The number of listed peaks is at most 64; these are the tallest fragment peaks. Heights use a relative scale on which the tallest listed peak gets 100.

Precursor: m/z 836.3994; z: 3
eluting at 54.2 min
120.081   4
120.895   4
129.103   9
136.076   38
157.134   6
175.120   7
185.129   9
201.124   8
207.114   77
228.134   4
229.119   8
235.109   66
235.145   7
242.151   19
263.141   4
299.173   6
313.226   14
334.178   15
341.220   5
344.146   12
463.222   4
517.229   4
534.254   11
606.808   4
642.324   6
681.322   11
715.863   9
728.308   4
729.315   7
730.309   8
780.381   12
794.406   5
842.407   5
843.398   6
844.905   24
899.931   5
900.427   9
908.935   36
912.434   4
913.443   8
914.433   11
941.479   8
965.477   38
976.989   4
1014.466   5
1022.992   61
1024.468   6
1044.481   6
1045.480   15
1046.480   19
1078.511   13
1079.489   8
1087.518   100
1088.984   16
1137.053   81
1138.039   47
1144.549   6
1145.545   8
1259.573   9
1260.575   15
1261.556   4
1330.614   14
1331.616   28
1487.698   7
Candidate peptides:
  AYVEDLQEEFARDFIFPMMR (99%)
Modified residues: none
Intensity explained: 69%
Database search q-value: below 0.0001
Source protein: Argininosuccinate synthase (argG, P61522)
Position in protein: 60-79
Peaks accounted for: 120.08 is imm F, 136.08 is imm Y, 175.12 is y1, 201.12 is internal-VE-CO, 207.11 is a2, 229.12 is internal-VE, 235.11 is b2, 235.15 is internal-YV-CO, 242.15 is internal-LQ, 263.14 is internal-YV, 334.18 is b3, 344.15 is internal-VED, 463.22 is b4, 517.23 is y4-NH3, 534.25 is y4, 606.81 is y9++, 642.32 is y10++, 681.32 is y5, 715.86 is y11++, 780.38 is y12++, 794.41 is y6, 844.91 is y13++, 899.93 is y14-H2O++, 900.43 is y14-NH3++, 908.94 is y14++, 941.48 is y7, 965.48 is y15++, 1014.47 is y16-NH3++, 1022.99 is y16++, 1078.51 is y17-H2O++, 1087.52 is y17++, 1137.05 is y18++

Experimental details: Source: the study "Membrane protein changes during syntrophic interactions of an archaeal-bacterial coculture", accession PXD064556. Organisms in this study: Nitratidesulfovibrio vulgaris str. Hildenborough and Methanococcus maripaludis S2. The sample: material: whole cells; medium: CCMA medium, anaerobic, 37 °C; time: stationary phase. The sample was digested using trypsin. Spectra were recorded on Orbitrap Exploris 480 using HCD fragmentation.